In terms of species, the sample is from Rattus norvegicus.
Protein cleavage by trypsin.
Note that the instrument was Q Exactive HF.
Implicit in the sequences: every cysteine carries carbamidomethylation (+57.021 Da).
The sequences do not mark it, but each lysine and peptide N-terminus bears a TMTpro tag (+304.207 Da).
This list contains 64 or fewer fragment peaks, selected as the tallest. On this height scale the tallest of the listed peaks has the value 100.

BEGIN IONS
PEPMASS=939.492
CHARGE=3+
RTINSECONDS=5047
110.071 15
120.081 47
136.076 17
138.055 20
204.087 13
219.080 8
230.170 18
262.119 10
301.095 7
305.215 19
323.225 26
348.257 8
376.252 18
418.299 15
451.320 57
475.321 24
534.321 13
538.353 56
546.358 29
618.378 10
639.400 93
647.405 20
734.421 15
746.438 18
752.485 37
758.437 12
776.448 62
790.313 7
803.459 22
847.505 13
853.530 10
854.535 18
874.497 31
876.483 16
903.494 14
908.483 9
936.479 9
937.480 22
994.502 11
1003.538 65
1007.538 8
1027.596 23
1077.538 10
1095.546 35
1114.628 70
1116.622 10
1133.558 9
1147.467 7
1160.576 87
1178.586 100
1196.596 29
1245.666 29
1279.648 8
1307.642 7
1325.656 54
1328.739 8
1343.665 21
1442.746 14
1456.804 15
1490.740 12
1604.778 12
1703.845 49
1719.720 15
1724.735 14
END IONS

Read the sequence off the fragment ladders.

The precursor m/z of 939.492 at charge 3+ translates to a neutral mass of 2815.454 Da.

y ions in order from the C-terminus, measured from water plus a proton (19.018):
y1 451.320: +432.302 = K(+304.21)
y2 538.353: +87.033 = S
y3 639.400: +101.047 = T
y4 752.485: +113.085 = L/I
y5 853.530: +101.045 = T
y7 1027.596: +174.066 = tentatively S + S
y8 1114.628: +87.032 = S
Intact peptide (MH+) less the final y ion: 1701.83 = unidentified residues

The b ions, taken from the N-terminus, build up from a proton (1.007):
b1 376.252: +375.245 = A with the terminal +304.21
b2 475.321: +99.069 = V
b3 546.358: +71.037 = A
b4 647.405: +101.047 = T
b5 776.448: +129.043 = E
b6 936.479: +160.031 = C(+57.02)

Given the precursor mass, the b ion at 936.479 and the y ion at 1114.628 break bonds that are 766.36 apart: unidentified residues

Reading, N- to C-terminus: AVATEC<gap 766.36>S<gap 174.066>TLTSK (unresolved stretches are given as masses). Any L could be I.

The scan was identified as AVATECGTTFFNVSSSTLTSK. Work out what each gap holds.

GTTFFNV weighs 766.365, for the gap of 766.36.
SS weighs 174.064, for the gap of 174.066.
Calculated mass 2815.456 Da; observed 2815.454 Da.

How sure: 99%
Fragment matches: imm(F) = 120.081, tag ion = 305.215, a1 = 348.257, b1 = 376.252, y1 = 451.320, b2 = 475.321, y2 = 538.353, b3 = 546.358, y3 = 639.400, b4 = 647.405, y4 = 752.485, b5-H2O = 758.437, b5 = 776.448, y5 = 853.530, a6 = 908.483, b6 = 936.479, y7 = 1027.596, y8 = 1114.628, y11-H2O = 1456.804